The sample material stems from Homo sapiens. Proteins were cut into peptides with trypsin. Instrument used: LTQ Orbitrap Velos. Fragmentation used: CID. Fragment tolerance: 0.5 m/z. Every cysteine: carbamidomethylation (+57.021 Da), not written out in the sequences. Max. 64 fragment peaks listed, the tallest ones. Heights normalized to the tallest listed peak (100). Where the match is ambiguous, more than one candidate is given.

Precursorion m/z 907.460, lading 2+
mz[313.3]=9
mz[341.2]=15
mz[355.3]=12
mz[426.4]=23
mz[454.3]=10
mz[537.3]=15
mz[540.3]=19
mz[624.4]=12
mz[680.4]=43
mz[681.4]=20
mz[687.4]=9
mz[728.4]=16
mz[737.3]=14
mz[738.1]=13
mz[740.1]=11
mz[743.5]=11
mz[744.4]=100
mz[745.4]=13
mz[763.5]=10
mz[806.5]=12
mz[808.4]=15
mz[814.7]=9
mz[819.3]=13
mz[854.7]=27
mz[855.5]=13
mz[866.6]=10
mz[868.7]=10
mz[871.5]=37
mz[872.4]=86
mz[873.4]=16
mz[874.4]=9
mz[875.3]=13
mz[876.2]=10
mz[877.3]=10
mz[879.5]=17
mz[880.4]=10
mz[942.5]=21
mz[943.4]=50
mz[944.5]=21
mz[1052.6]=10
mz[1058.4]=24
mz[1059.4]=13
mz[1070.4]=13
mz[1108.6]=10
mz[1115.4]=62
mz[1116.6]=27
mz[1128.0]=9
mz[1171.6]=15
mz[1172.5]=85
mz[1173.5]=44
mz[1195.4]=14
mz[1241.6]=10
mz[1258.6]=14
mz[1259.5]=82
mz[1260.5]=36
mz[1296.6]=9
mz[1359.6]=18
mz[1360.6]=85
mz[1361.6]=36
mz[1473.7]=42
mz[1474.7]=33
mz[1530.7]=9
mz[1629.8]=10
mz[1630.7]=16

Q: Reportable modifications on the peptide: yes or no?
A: Modified: yes (oxidation on M14 and a heavy SILAC label on R19).

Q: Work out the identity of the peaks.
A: 355.3 y3, 540.3 y5, 687.4 y6, 744.4 y7, 872.4 y8, 943.4 y9, 1058.4 y10, 1115.4 y11, 1172.5 y12, 1259.5 y13, 1360.6 y14, 1473.7 y15, 737.3 y15^2, 341.2 b4, 454.3 b5, 871.5 b10, 942.5 b11, 1070.4 b12, 1530.7 b17, 537.3 b6-H2O, 624.4 b7-H2O, 1052.6 b12-H2O, 426.4 y4 or a5, 728.4 a9 or y15-H2O^2, 1629.8 y17 or b18, 745.4 y7 M+1, 873.4 y8 M+1, 944.5 y9 M+1, 1059.4 y10 M+1, 1116.6 y11 M+1, 1173.5 y12 M+1, 1260.5 y13 M+1, 1361.6 y14 M+1, 1474.7 y15 M+1

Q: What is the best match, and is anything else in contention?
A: AIGVLTSGGDAQGM(ox)NAAVR(+10), probability 0.99

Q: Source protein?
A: ATP-dependent 6-phosphofructokinase, liver type (PFKL, P17858), residues 17 to 35 (other genes whose proteins hold it: 1).